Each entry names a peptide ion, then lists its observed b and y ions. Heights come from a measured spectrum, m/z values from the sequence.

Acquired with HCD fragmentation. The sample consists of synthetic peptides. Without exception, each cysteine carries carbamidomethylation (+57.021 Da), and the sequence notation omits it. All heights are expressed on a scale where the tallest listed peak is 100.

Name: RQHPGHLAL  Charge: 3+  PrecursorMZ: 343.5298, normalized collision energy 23
132.102 15 y(1)
203.139 8 y(2)
211.617 4 b(3)^2
285.167 4 b(2)
288.654 1 b(5)^2
304.182 5 y(6)^2
357.183 100 b(6)^2
413.725 34 b(7)^2
422.226 17 b(3)
449.244 18 b(8)^2
576.300 8 b(5)
607.356 4 y(6)
713.359 5 b(6)

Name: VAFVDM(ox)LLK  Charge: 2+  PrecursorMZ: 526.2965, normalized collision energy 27
147.113 11 y(1)
171.113 80 b(2)
260.197 5 y(2)
318.181 21 b(3)
367.709 1 y(6)^2
373.281 3 y(3)
417.250 2 b(4)
441.244 55 y(7)^2
476.762 5 y(8)^2
520.316 7 y(4)
635.343 53 y(5)
734.412 49 y(6)
792.396 1 b(7)
881.480 100 y(7)
952.517 35 y(8)

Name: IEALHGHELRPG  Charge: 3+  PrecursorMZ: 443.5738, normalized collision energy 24
173.092 3 y(2)
243.134 20 b(2)
314.171 3 b(3)
379.701 1 b(7)^2
383.204 3 y(7)^2
442.277 4 y(4)
451.733 23 y(8)^2
508.275 9 y(9)^2
543.794 100 y(10)^2
564.314 1 b(5)
571.320 4 y(5)
578.815 3 b(10)^2
608.315 90 y(11)^2
708.379 2 y(6)
765.400 7 y(7)

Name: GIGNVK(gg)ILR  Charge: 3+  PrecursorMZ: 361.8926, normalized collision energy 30
171.113 19 b(2)
175.119 42 y(1)
228.134 2 b(3)
288.203 47 y(2)
322.216 6 y(4)^2
342.177 2 b(4)
371.750 17 y(5)^2
401.287 100 y(3)
428.772 10 y(6)^2
441.246 2 b(5)
457.283 2 y(7)^2
643.425 66 y(4)
742.493 23 y(5)
856.536 2 y(6)

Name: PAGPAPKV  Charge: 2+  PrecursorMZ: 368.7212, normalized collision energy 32
118.086 7 y(1)
169.097 41 b(2)
226.119 52 b(3)
246.181 22 y(2)
256.166 5 y(5)^2
323.171 15 b(4)
343.234 100 y(3)
394.208 78 b(5)
414.271 6 y(4)
491.261 9 b(6)
511.324 11 y(5)
568.345 30 y(6)
619.356 2 b(7)
639.382 40 y(7)

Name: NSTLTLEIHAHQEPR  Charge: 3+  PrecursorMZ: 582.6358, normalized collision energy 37
175.119 21 y(1)
202.082 28 b(2)
272.172 100 y(2)
303.130 4 b(3)
369.188 11 y(6)^2
401.214 11 y(3)
437.718 44 y(7)^2
494.260 27 y(8)^2
529.273 27 y(4)
558.781 21 y(9)^2
615.323 34 y(10)^2
665.847 47 y(11)^2
666.332 79 y(5)
722.389 18 y(12)^2
737.369 93 y(6)
772.913 5 y(13)^2
874.428 89 y(7)
987.512 28 y(8)
1116.554 26 y(9)
1229.639 11 y(10)
1330.686 4 y(11)

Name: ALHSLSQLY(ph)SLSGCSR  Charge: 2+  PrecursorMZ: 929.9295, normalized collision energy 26
175.119 4 y(1)
262.151 3 y(2)
322.187 36 b(3)
409.219 21 b(4)
479.203 13 y(4)
522.303 16 b(5)
566.235 16 y(5)
609.336 14 b(6)
679.319 3 y(6)
737.394 8 b(7)
766.351 16 y(7)
837.869 100 y(14)^2
850.478 17 b(8)
894.411 6 y(15)^2
1009.381 26 y(8)
1093.508 12 b(9)
1122.465 21 y(9)
1293.624 8 b(11)
1337.556 52 y(11)
1450.640 17 y(12)
1537.672 32 y(13)

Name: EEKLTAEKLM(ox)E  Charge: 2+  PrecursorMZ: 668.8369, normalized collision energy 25
148.060 3 y(1)
259.092 7 b(2)
295.096 25 y(2)
387.187 14 b(3)
408.180 12 y(3)
500.271 42 b(4)
521.793 2 b(9)^2
536.275 18 y(4)
539.794 67 y(9)^2
595.310 34 b(10)^2
601.319 15 b(5)
604.316 36 y(10)^2
665.317 24 y(5)
672.356 10 b(6)
736.355 39 y(6)
801.399 5 b(7)
837.402 100 y(7)
929.494 7 b(8)
950.486 55 y(8)
1042.578 13 b(9)
1078.581 9 y(9)

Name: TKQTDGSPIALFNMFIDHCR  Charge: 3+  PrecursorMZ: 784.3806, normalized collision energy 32
175.119 32 y(1)
230.150 98 b(2)
236.608 11 y(3)^2
316.156 9 b(6)^2
335.150 30 y(2)
350.663 7 y(5)^2
358.208 59 b(3)
408.198 16 b(8)^2
424.198 16 y(6)^2
459.256 5 b(4)
464.740 5 b(9)^2
472.209 98 y(3)
489.718 18 y(7)^2
500.259 27 b(10)^2
546.739 14 y(8)^2
556.801 14 b(11)^2
574.283 27 b(5)
587.235 73 y(4)
620.273 25 y(9)^2
630.335 5 b(12)^2
676.816 16 y(10)^2
687.357 18 b(13)^2
700.320 91 y(5)
712.334 23 y(11)^2
718.337 36 b(7)
752.877 11 b(14)^2
817.403 64 y(13)^2
847.388 100 y(6)
860.919 5 y(14)^2
889.429 32 y(15)^2
928.473 18 b(9)
946.943 7 y(16)^2
978.428 55 y(7)
997.467 41 y(17)^2
999.511 48 b(10)
1061.496 25 y(18)^2
1092.471 77 y(8)
1112.595 34 b(11)
1239.540 61 y(9)
1259.663 7 b(12)
1352.624 20 y(10)
1373.706 5 b(13)
1423.661 20 y(11)
1633.798 5 y(13)

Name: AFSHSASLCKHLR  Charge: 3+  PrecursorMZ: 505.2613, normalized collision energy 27
175.119 10 y(1)
213.135 10 y(3)^2
219.113 17 b(2)
277.182 7 y(4)^2
306.145 7 b(3)
357.197 7 y(5)^2
425.262 17 y(3)
492.774 7 y(8)^2
536.290 40 y(9)^2
553.357 10 y(4)
604.819 33 y(10)^2
648.336 100 y(11)^2
688.305 3 b(7)
713.388 7 y(5)
721.870 7 y(12)^2
801.389 7 b(8)
1071.573 10 y(9)

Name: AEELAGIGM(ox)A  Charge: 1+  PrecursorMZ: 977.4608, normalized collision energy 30
201.087 61 b(2)
237.090 34 y(2)
294.112 100 y(3)
330.130 90 b(3)
407.196 28 y(4)
443.214 25 b(4)
464.217 60 y(5)
514.251 19 b(5)
535.254 46 y(6)
571.272 82 b(6)
684.356 32 b(7)

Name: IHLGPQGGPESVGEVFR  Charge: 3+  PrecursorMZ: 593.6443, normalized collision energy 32
175.119 6 y(1)
251.150 14 b(2)
322.187 5 y(2)
323.687 2 b(6)^2
352.198 4 b(7)^2
364.234 11 b(3)
380.709 4 b(8)^2
421.256 19 y(3)
429.235 2 b(9)^2
493.756 3 b(10)^2
510.261 18 y(9)^2
518.309 1 b(5)
537.272 4 b(11)^2
550.298 10 y(4)
607.320 100 y(5)
646.367 10 b(6)
679.839 2 y(13)^2
703.389 7 b(7)
706.388 21 y(6)
760.410 35 b(8)
793.420 39 y(7)
833.421 1 y(16)^2
922.463 11 y(8)
986.505 4 b(10)
1019.516 8 y(9)
1073.537 4 b(11)
1076.537 2 y(10)
1133.559 5 y(11)

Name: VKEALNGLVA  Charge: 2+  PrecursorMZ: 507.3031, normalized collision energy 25
189.123 39 y(2)
228.171 4 b(2)
356.703 8 b(7)^2
357.213 2 b(3)
359.229 1 y(4)
413.245 21 b(8)^2
428.250 2 b(4)
462.779 10 b(9)^2
473.272 2 y(5)
541.334 6 b(5)
586.356 2 y(6)
655.377 4 b(6)
712.399 24 b(7)
786.436 1 y(8)
825.483 100 b(8)
914.531 2 y(9)
924.551 11 b(9)